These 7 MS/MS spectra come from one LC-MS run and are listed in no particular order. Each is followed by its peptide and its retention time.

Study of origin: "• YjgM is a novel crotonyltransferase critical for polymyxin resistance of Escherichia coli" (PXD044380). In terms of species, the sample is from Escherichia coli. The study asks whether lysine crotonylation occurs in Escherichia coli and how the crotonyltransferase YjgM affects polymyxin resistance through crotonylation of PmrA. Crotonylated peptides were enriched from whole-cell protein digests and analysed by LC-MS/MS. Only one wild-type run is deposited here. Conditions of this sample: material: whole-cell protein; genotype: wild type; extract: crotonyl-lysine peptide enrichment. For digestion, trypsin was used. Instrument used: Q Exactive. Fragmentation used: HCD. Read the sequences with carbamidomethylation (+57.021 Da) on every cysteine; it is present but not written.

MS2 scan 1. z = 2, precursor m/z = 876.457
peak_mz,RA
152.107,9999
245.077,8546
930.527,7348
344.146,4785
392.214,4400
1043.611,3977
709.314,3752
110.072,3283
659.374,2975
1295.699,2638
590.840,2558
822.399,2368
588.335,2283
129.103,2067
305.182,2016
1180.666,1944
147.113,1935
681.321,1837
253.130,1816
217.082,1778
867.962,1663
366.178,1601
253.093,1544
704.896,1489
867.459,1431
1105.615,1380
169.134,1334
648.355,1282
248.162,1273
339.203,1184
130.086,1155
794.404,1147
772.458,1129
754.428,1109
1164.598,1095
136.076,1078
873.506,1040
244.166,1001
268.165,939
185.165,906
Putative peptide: DEVIDHLGTIAK(cr)SGTK - 90%
Marked peaks:
  147.113 y1
  248.162 y2
  305.182 y3
  392.214 y4
  588.335 y5
  659.374 y6
  772.458 y7
  873.506 y8
  930.527 y9
  1043.611 y10
  1180.666 y11
  590.840 y11^2+
  1295.699 y12
  648.355 y12^2+
  704.896 y13^2+
  754.428 y14^2+
  245.077 b2
  344.146 b3
  709.314 b6
  822.399 b7
  1164.598 b11
  129.103 y1-18
  130.086 y1-17
  794.404 b15-18^2+
  217.082 a2
  681.321 a6
  867.459 precursor-18^2+
  253.093 internal DH
  268.165 internal AK(cr)
  366.178 internal IDH
  110.072 immonium H
  867.962 precursor-18^2+ M+1
Elution time: 28.9 minutes

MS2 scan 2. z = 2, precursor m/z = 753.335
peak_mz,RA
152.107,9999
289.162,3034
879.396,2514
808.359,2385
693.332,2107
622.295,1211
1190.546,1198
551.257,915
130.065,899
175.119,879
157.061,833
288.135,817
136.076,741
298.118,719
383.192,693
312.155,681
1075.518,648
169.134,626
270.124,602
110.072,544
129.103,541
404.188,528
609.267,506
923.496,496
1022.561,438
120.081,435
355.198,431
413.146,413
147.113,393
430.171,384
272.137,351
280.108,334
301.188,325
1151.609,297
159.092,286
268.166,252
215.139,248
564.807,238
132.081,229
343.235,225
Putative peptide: EWDK(cr)ADAAFDNR - 99%
Marked peaks:
  175.119 y1
  289.162 y2
  404.188 y3
  551.257 y4
  622.295 y5
  693.332 y6
  808.359 y7
  879.396 y8
  1075.518 y9
  1190.546 y10
  272.137 y2-17
  298.118 b2-18
  413.146 b3-18
  288.135 a2
  268.166 internal K(cr)A
  312.155 internal DK(cr)
  383.192 internal DK(cr)A
  120.081 immonium F
  159.092 immonium W
Elution time: 24.8 minutes

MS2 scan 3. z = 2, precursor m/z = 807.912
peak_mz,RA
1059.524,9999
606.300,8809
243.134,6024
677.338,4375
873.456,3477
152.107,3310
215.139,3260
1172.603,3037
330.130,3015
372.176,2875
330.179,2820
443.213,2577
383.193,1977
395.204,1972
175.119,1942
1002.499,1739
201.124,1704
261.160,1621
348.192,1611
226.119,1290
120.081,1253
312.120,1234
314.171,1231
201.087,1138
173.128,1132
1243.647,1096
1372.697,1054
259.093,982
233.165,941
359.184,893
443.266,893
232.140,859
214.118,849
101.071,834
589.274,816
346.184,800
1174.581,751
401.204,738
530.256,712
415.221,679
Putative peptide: IEEALGEK(cr)APYNGR - 99%
Marked peaks:
  175.119 y1
  232.140 y2
  346.184 y3
  606.300 y5
  677.338 y6
  873.456 y7
  1002.499 y8
  1059.524 y9
  1172.603 y10
  1243.647 y11
  1372.697 y12
  243.134 b2
  372.176 b3
  443.213 b4
  589.274 y5-17
  215.139 a2
  415.221 a4
  201.087 internal EA
  259.093 internal EE
  312.120 internal EEA-18
  314.171 internal EAL
  330.130 internal EEA
  383.193 internal GEK(cr)
Elution time: 18.9 minutes

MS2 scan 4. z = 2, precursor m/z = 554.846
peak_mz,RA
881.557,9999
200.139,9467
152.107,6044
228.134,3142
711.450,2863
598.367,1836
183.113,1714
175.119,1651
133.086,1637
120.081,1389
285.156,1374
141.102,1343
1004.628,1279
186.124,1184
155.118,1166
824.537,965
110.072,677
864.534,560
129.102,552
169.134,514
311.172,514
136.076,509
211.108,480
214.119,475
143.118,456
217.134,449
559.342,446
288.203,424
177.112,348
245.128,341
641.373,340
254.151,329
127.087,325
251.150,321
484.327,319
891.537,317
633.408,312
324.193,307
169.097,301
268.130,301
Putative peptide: NIGLLNK(cr)IR - 99%
Marked peaks:
  175.119 y1
  288.203 y2
  484.327 y3
  598.367 y4
  711.450 y5
  824.537 y6
  881.557 y7
  228.134 b2
  285.156 b3
  864.534 y7-17
  211.108 b2-17
  268.130 b3-17
  200.139 a2
  311.172 internal NK(cr)
Elution time: 34.7 minutes

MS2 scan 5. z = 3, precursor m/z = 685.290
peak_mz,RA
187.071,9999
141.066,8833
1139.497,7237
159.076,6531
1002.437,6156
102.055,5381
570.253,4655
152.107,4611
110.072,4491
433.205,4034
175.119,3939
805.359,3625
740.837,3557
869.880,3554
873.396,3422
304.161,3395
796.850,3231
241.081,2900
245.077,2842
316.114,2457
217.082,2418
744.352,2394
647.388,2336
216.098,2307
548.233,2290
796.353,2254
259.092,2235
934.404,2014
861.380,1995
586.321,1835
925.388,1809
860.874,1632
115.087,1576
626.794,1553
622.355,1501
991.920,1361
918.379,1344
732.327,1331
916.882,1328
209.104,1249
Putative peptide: ADEEENNLHEEK(cr)DEER - 99%
Marked peaks:
  175.119 y1
  304.161 y2
  433.205 y3
  548.233 y4
  744.352 y5
  873.396 y6
  1002.437 y7
  1139.497 y8
  570.253 y8^2+
  626.794 y9^2+
  740.837 y11^2+
  805.359 y12^2+
  869.880 y13^2+
  934.404 y14^2+
  991.920 y15^2+
  187.071 b2
  316.114 b3
  732.327 y11-17^2+
  796.353 y12-18^2+
  796.850 y12-17^2+
  860.874 y13-18^2+
  925.388 y14-18^2+
  159.076 a2
  217.082 internal DE-28
  241.081 internal EE-18
  245.077 internal DE
  259.092 internal EE
  102.055 immonium E
  110.072 immonium H
  861.380 y13-18^2+ M+1
Elution time: 7.7 minutes

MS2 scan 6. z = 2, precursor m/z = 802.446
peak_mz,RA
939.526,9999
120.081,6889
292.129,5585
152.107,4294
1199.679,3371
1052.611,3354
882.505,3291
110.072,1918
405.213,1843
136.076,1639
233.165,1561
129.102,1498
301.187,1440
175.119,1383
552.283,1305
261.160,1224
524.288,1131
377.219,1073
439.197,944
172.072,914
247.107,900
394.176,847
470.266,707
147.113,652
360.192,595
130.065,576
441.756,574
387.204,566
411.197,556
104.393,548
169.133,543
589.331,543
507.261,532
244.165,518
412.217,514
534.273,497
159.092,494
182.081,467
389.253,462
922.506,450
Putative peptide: SGFIFIGPK(cr)AETIR - 99%
Marked peaks:
  175.119 y1
  389.253 y3
  589.331 y5
  882.505 y7
  441.756 y7^2+
  939.526 y8
  470.266 y8^2+
  1052.611 y9
  1199.679 y10
  292.129 b3
  405.213 b4
  552.283 b5
  922.506 y8-17
  387.204 b4-18
  534.273 b5-18
  377.219 a4
  524.288 a5
  233.165 internal FI-28
  261.160 internal FI
  120.081 immonium F
Elution time: 42.8 minutes

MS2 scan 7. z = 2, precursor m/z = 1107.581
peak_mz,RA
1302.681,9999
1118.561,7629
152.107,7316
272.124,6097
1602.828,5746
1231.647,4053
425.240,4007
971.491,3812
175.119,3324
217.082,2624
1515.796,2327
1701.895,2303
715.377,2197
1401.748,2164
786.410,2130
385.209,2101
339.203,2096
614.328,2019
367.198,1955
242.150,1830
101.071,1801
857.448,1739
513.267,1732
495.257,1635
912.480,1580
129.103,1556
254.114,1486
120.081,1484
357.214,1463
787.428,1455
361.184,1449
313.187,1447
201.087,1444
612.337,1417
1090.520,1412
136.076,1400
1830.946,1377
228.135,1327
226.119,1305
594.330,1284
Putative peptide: EAAIQVSNVAIFNAATGK(cr)ADR - 99%
Marked peaks:
  175.119 y1
  361.184 y3
  614.328 y5
  715.377 y6
  786.410 y7
  857.448 y8
  971.491 y9
  1118.561 y10
  1231.647 y11
  1302.681 y12
  1401.748 y13
  1515.796 y14
  1602.828 y15
  1701.895 y16
  201.087 b2
  272.124 b3
  385.209 b4
  513.267 b5
  612.337 b6
  912.480 b9
  254.114 b3-18
  367.198 b4-18
  495.257 b5-18
  594.330 b6-18
  357.214 a4
  228.135 internal QV
  242.150 internal IQ
  313.187 internal AIQ
  101.071 immonium Q
  120.081 immonium F
Elution time: 41.3 minutes